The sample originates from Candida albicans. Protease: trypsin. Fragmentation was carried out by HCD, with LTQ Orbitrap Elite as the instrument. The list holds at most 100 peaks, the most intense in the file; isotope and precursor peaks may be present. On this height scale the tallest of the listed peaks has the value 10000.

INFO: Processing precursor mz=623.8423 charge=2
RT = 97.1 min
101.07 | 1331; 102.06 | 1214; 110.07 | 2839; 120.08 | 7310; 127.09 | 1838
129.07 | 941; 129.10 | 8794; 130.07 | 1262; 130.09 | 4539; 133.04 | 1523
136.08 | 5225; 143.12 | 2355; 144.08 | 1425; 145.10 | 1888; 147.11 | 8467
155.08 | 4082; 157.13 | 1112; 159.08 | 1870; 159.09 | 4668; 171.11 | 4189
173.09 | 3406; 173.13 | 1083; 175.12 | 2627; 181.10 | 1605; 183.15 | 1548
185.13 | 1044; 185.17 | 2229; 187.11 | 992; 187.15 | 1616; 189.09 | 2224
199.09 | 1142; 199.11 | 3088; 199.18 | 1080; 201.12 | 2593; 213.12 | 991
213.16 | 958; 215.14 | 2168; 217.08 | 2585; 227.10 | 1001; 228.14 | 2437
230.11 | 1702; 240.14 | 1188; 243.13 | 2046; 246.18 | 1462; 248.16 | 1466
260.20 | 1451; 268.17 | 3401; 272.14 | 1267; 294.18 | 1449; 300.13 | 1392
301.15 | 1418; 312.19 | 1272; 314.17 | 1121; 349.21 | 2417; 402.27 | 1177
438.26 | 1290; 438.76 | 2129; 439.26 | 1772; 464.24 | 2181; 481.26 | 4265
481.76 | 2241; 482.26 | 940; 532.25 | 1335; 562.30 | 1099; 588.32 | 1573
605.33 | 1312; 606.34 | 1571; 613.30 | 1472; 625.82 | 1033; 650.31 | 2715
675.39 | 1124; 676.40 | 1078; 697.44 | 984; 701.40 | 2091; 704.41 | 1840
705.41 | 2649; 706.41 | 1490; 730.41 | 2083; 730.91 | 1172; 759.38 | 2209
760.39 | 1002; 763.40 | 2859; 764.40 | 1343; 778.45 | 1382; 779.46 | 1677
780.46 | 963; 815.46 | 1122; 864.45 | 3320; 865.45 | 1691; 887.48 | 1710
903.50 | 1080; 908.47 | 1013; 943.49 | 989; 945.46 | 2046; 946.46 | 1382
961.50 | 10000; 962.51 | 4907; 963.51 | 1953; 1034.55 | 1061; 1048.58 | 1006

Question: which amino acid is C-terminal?
Lysine, written K.

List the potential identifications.
ATIPTLWDTTK - very strong

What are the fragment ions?
m/z 129.10: y1-H2O
m/z 130.09: y1-NH3
m/z 145.10: a2
m/z 147.11: y1
m/z 155.08: b2-H2O
m/z 159.09: imm(W)
m/z 173.09: b2
m/z 248.16: y2
m/z 268.17: b3-H2O
m/z 294.18: int(TIP-H2O)
m/z 312.19: int(TIP)
m/z 349.21: y3
m/z 464.24: y4
m/z 481.26: y8^2
m/z 481.76: y8^2+i
m/z 482.26: y8^2+2i
m/z 588.32: y10^2
m/z 613.30: int(PTLWD)
m/z 650.31: y5
m/z 763.40: y6
m/z 764.40: y6+i
m/z 864.45: y7
m/z 865.45: y7+i
m/z 943.49: y8-H2O
m/z 961.50: y8
m/z 962.51: y8+i
m/z 963.51: y8+2i

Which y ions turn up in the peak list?
y1, y2, y3, y4, y5, y6, y7, y8 and y10.

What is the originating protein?
Glycolipid 2-alpha-mannosyltransferase 2 (MNT2, P46592), residues 302 to 312.